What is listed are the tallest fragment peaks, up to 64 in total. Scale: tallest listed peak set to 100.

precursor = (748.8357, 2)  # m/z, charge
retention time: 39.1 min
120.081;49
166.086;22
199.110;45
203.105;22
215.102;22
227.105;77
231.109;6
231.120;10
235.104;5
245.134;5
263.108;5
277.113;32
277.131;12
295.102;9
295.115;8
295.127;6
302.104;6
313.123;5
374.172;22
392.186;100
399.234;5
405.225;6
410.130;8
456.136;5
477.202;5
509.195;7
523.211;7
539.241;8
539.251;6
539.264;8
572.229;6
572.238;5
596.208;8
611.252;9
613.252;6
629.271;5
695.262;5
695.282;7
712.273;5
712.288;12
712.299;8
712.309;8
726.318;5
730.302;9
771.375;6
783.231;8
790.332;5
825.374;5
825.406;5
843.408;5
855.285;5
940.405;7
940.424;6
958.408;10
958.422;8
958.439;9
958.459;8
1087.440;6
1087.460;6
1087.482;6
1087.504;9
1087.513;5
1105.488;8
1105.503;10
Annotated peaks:
m/z 120.081: Imm-F
m/z 166.086: y1
m/z 199.110: internal PE-28
m/z 215.102: b2
m/z 227.105: internal PE
m/z 235.104: internal DF-28
m/z 263.108: internal DF
m/z 277.113: y2-18
m/z 295.127: y2
m/z 302.104: internal DAD
m/z 374.172: y3-18
m/z 392.186: y3
m/z 539.251: y4
m/z 572.229: b6
m/z 611.252: b7-18
m/z 629.271: b7
m/z 712.288: b8-18
m/z 730.302: b8
m/z 825.374: b9-18
m/z 843.408: b9
m/z 940.405: b10-18
m/z 958.408: b10
m/z 1087.460: b11-18
m/z 1105.488: b11
First choice: VDADGNGTIDFPEF (confidence 99%)
PTMs: none
Calculated mass: 1495.6467 Da
Mass error: +6.8 ppm
Share of listed intensity explained: 62%
Bonds covered: 9 of 13

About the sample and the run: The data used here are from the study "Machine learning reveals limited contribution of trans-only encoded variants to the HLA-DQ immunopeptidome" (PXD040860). Organism of origin: Homo sapiens. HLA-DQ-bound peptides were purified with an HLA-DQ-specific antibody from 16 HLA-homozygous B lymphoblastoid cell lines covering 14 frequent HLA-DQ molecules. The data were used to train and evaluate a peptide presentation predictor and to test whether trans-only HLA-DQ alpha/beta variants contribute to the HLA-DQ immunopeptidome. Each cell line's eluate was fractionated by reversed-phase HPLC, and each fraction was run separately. Recorded for this sample: run type: fraction series; strain: IHW09063; material: HLA-homozygous B lymphoblastoid cells; medium: RPMI with 15% fetal bovine serum and sodium pyruvate; extract: HLA-DQ-bound peptides (SPVL3 antibody affinity eluate); fraction: RP-HPLC fraction 24. No protease step here; the peptides were measured undigested. Tandem mass spectra were obtained on TripleTOF 5600.